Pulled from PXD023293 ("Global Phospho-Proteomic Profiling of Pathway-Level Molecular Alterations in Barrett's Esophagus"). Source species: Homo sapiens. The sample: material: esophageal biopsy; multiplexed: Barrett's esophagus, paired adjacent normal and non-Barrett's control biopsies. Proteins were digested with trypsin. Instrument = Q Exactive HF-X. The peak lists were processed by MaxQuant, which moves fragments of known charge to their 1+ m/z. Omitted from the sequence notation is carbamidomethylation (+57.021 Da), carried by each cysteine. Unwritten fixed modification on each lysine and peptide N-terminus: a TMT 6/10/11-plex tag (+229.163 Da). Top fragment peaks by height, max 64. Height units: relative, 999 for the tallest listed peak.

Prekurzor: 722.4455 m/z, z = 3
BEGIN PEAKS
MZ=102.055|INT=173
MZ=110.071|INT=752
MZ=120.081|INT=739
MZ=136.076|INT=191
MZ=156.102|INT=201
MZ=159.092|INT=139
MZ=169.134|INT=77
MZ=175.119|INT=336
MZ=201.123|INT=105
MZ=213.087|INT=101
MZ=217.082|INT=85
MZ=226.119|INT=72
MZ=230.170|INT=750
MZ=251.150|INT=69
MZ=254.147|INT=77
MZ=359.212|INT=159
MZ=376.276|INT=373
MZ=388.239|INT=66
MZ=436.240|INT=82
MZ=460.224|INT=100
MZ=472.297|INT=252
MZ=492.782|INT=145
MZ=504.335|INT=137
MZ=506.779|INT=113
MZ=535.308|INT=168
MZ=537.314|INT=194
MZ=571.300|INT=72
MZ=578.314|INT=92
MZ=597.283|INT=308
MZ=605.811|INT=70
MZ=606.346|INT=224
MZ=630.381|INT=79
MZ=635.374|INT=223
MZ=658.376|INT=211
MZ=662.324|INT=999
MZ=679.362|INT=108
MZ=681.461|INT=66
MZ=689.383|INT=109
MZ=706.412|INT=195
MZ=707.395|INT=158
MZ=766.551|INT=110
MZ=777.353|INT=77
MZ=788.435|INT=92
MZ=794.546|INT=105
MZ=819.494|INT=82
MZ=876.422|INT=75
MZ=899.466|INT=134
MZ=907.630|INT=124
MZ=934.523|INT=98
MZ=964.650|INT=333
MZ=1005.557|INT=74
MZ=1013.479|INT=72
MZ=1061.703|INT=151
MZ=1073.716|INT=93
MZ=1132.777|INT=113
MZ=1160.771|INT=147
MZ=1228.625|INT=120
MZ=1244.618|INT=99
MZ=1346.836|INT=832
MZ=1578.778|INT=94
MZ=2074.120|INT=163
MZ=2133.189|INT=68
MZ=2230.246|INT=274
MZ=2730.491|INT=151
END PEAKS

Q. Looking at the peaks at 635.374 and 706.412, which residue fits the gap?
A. The observed gap, 71.038, agrees with the residue mass of alanine (A), 71.037.

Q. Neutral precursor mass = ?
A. The neutral mass is 2164.315 Da, from (m/z − 1.00728) × 3.

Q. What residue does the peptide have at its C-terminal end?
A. It is lysine (K).

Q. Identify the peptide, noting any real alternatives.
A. RPVVILGPVADIAMQK
P(correct): 0.99

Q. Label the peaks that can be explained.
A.
1346.836	b11
230.170	cleaved tag
376.276	y1
964.650	b7
635.374	y3
706.412	y4
1061.703	b8
1160.771	b9
504.335	y2
907.630	b6
1132.777	a9
766.551	a5
689.383	y4-17
794.546	b5
934.523	y6
819.494	y5
1005.557	y7
681.461	b4

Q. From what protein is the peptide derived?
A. Tight junction protein ZO-3 (TJP3, O95049), residues 619 to 634.